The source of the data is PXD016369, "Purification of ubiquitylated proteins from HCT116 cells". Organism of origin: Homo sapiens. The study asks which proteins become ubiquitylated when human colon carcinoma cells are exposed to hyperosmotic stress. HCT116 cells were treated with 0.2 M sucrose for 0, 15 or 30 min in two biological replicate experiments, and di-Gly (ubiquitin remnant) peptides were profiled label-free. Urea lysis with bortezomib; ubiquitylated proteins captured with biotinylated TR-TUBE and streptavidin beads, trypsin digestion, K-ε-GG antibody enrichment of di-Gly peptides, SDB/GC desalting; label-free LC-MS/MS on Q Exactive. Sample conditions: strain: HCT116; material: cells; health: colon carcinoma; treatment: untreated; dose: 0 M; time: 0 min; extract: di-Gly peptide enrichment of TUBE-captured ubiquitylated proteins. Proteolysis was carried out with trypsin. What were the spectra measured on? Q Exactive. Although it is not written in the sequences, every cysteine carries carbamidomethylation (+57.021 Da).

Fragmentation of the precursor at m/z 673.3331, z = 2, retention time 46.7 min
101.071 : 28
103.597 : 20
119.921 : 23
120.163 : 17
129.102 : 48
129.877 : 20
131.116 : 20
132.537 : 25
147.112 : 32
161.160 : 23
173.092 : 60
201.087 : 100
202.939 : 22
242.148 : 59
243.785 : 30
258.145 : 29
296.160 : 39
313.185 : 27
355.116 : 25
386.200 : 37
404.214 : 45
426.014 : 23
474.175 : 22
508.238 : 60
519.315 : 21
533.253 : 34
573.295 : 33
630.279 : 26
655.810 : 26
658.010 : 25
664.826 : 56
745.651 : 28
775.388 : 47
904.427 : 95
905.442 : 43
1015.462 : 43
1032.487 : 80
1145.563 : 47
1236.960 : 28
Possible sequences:
1. EALQEK[+114.0429]EEQK (99%)
PTMs: a diglycine remnant of ubiquitin on K6
Molecular formula: C55H92N16O23
Bond coverage: 7 of 9
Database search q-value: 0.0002
From protein: Splicing factor 3B subunit 2 (SF3B2, Q13435)
Species: Homo sapiens
Residues whose order the peaks leave open: E1-A2, E8-Q9
Fragment ions:
101.071 : 28 "imm(Q)"
103.597 : 20 "unassigned"
119.921 : 23 "unassigned"
120.163 : 17 "unassigned"
129.102 : 48 "y1-H2O"
129.877 : 20 "unassigned"
131.116 : 20 "unassigned"
132.537 : 25 "unassigned"
147.112 : 32 "y1"
161.160 : 23 "unassigned"
173.092 : 60 "a2"
201.087 : 100 "b2"
202.939 : 22 "unassigned"
242.148 : 59 "int. LQ"
243.785 : 30 "unassigned"
258.145 : 29 "y2-NH3"
296.160 : 39 "b3-H2O"
313.185 : 27 "int. ALQ"
355.116 : 25 "unassigned"
386.200 : 37 "y3-H2O"
404.214 : 45 "y3"
426.014 : 23 "unassigned"
474.175 : 22 "unassigned"
508.238 : 60 "y7-NH3²⁺"
519.315 : 21 "unassigned"
533.253 : 34 "y4"
573.295 : 33 "y8²⁺"
630.279 : 26 "unassigned"
655.810 : 26 "unassigned"
658.010 : 25 "unassigned"
664.826 : 56 "p-NH3²⁺"
745.651 : 28 "unassigned"
775.388 : 47 "y5"
904.427 : 95 "y6"
905.442 : 43 "unassigned"
1015.462 : 43 "y7-NH3"
1032.487 : 80 "y7"
1145.563 : 47 "y8"
1236.960 : 28 "unassigned"